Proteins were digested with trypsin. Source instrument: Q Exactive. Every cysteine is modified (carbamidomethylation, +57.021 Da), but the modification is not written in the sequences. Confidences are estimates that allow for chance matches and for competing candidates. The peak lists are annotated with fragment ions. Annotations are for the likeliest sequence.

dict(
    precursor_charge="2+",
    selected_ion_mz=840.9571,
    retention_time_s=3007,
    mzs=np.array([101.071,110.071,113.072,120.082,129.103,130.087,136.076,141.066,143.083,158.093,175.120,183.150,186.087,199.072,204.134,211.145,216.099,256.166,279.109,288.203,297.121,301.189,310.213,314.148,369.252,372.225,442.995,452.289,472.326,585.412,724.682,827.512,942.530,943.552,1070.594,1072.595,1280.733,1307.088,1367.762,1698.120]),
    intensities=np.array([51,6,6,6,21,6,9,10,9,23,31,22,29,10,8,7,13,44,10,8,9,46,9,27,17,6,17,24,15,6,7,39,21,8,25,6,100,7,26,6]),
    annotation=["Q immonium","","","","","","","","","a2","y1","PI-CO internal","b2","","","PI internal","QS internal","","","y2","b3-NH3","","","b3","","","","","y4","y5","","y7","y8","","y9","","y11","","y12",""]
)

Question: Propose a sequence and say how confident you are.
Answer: NAQSPIQDNQIALIR 99%